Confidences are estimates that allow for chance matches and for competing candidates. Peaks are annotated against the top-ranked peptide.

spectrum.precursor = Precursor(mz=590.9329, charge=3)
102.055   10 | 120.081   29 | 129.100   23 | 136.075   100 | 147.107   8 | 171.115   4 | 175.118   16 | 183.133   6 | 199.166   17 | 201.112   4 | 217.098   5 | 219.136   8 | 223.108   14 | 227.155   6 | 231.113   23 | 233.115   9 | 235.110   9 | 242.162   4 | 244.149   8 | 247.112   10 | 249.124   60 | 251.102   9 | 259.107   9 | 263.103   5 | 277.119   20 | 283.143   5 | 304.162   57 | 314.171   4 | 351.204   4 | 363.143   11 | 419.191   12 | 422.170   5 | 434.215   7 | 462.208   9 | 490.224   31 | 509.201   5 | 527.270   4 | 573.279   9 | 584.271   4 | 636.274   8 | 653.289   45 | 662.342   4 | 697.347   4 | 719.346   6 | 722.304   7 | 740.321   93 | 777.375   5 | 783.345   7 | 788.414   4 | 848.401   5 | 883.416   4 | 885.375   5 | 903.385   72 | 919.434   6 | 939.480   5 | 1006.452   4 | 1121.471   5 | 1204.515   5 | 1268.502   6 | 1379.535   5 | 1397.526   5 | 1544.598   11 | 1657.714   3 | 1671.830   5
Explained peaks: 662.342 y5; 777.375 y6; 1006.452 y8; 1121.471 y9; 1268.502 y10; 1397.526 y11; 1544.598 y12; 1657.714 y13; 1379.535 y11-H2O; 102.055 imm(E); 120.081 imm(F)
Suggested sequence: ILFEM(ox)DNDDEETRK (good)
Formula: C73H115N19O30S | Matched intensity: 10% | Cleavages seen: 8 of 13 | Residues the ladder does not order: N7-D8, E10-K14

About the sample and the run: Enzyme: trypsin.